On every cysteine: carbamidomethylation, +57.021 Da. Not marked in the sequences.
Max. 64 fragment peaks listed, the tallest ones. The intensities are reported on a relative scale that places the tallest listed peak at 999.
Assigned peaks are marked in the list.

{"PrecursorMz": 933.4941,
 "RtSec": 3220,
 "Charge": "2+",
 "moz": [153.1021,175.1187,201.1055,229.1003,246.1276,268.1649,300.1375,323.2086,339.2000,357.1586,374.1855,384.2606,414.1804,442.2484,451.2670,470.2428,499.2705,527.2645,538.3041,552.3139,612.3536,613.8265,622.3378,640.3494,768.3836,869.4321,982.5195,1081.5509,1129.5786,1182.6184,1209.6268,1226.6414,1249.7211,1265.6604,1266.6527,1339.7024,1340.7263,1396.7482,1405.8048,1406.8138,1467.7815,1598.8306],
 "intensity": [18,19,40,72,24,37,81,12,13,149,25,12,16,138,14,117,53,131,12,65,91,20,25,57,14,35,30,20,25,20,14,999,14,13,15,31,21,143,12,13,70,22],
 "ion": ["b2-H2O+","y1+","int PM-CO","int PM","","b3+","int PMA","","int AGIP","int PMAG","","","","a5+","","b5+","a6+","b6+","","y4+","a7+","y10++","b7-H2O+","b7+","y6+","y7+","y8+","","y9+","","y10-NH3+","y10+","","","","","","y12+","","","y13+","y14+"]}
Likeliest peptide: GLPMAGIPFLTTDLTYR
Estimated probability: 99%
Other candidates: none
Elemental formula: C86H136N20O24S; Theoretical neutral mass: 1864.9757 Da; Share of listed intensity explained: 90%; Organism: Homo sapiens; Residues the ladder does not order: G1-P3, T12-D13, L14-Y16

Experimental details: The sample was obtained from Homo sapiens. Sample conditions: run type: fraction series; strain: Hep3B; material: cells; health: hepatocellular carcinoma; method: Q Exactive, data-dependent LC-MS/MS; fraction: fraction 20. Acquired with HCD fragmentation.